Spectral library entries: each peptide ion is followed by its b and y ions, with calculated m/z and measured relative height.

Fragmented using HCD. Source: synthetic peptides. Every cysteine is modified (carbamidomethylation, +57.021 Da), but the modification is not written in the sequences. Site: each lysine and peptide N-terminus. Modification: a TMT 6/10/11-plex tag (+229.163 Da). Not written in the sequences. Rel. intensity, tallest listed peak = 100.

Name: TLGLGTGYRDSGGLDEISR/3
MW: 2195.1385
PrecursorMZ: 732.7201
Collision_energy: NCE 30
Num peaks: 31
175.119 23 y(1)
262.151 4 y(2)
331.218 11 b(1)
375.235 19 y(3)
444.302 7 b(2)
501.323 8 b(3)
504.278 54 y(4)
574.835 10 b(9)++
614.407 9 b(4)
619.305 7 y(5)
632.348 27 b(10)++
671.429 8 b(5)
675.864 5 b(11)++
684.331 2 y(12)++
704.375 5 b(12)++
712.842 2 y(13)++
763.366 2 y(14)++
772.477 7 b(6)
789.410 14 y(7)
791.876 6 y(15)++
829.498 11 b(7)
846.432 15 y(8)
846.941 100 b(15)++
848.418 3 y(16)++
876.929 16 y(17)++
911.463 53 b(16)++
933.464 44 y(9)
968.005 16 b(17)++
992.561 5 b(8)
1011.521 21 b(18)++
1048.491 16 y(10)

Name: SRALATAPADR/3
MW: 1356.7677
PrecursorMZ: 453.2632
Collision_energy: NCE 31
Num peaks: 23
175.119 83 y(1)
229.622 16 y(4)++
237.155 12 b(2)++
265.140 2 y(5)++
272.674 4 b(3)++
290.146 1 y(2)
329.216 5 b(4)++
361.183 3 y(3)
364.734 6 b(5)++
415.258 12 b(6)++
450.777 43 b(7)++
458.236 34 y(4)
499.303 7 b(8)++
529.273 10 y(5)
534.822 20 b(9)++
544.340 1 b(3)
592.335 100 b(10)++
630.321 11 y(6)
701.358 6 y(7)
814.442 2 y(8)
829.509 1 b(6)
885.479 2 y(9)
900.546 3 b(7)

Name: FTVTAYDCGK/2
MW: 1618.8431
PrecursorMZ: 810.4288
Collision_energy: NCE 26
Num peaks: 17
376.276 26 y(1)
377.239 43 b(1)
433.297 14 y(2)
478.286 35 b(2)
577.355 51 b(3)
593.328 100 y(3)
678.402 35 b(4)
708.355 29 y(4)
749.440 34 b(5)
871.418 42 y(5)
912.503 20 b(6)
942.455 33 y(6)
1027.530 71 b(7)
1043.503 73 y(7)
1142.571 27 y(8)
1187.560 7 b(8)
1243.619 61 y(9)

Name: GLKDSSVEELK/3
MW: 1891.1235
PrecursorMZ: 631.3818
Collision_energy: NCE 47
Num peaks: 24
287.192 51 b(1)
376.276 95 y(1)
379.270 7 b(3)++
400.276 34 b(2)
436.784 100 b(4)++
480.300 19 b(5)++
489.360 47 y(2)
523.816 45 b(6)++
573.350 13 b(7)++
618.402 28 y(3)
637.871 28 b(8)++
702.393 12 b(9)++
747.445 26 y(4)
757.534 3 b(3)
803.477 3 y(10)++
846.513 10 y(5)
872.561 13 b(4)
933.545 6 y(6)
959.593 8 b(5)
1020.577 10 y(7)
1046.625 5 b(6)
1135.604 4 y(8)
1274.736 4 b(8)
1403.778 4 b(9)

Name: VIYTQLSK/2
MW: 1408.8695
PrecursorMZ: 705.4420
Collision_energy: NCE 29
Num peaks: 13
329.239 100 b(1)
376.276 24 y(1)
442.323 76 b(2)
463.308 42 y(2)
576.392 32 y(3)
605.386 40 b(3)
704.450 29 y(4)
805.498 50 y(5)
834.492 24 b(5)
947.576 23 b(6)
968.561 65 y(6)
1034.608 11 b(7)
1081.646 74 y(7)

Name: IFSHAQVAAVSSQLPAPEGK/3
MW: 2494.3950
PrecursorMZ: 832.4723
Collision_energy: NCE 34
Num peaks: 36
330.200 34 y(4)++
343.254 2 b(1)
357.710 6 b(4)++
365.718 3 y(5)++
376.276 8 y(1)
393.229 8 b(5)++
414.245 7 y(6)++
433.297 20 y(2)
457.258 53 b(6)++
470.787 3 y(7)++
490.323 2 b(2)
506.793 45 b(7)++
542.311 75 b(8)++
562.340 5 y(3)
577.355 4 b(3)
577.830 100 b(9)++
578.332 57 y(9)++
627.364 33 b(10)++
659.393 57 y(4)
670.880 14 b(11)++
671.382 10 y(11)++
714.414 10 b(4)
730.430 9 y(5)
778.425 8 b(13)++
785.451 7 b(5)
827.482 98 y(6)
834.967 4 b(14)++
913.509 5 b(6)
940.567 7 y(7)
1012.578 6 b(7)
1083.615 5 b(8)
1154.652 4 b(9)
1155.657 4 y(9)
1242.689 3 y(10)
1253.720 3 b(10)
1341.758 1 y(11)

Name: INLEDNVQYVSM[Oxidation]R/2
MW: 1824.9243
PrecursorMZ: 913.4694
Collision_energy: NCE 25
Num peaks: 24
175.119 19 y(1)
322.154 2 y(2)
343.254 58 b(1)
409.186 13 y(3)
457.297 21 b(2)
508.255 8 y(4)
570.381 20 b(3)
671.318 9 y(5)
699.424 25 b(4)
799.377 8 y(6)
814.451 100 b(5)
898.445 9 y(7)
928.494 10 b(6)
1012.488 53 y(8)
1027.562 19 b(7)
1127.515 11 y(9)
1155.621 20 b(8)
1256.558 11 y(10)
1318.684 14 b(9)
1369.642 8 y(11)
1417.752 22 b(10)
1483.685 28 y(12)
1504.785 5 b(11)
1651.820 4 b(12)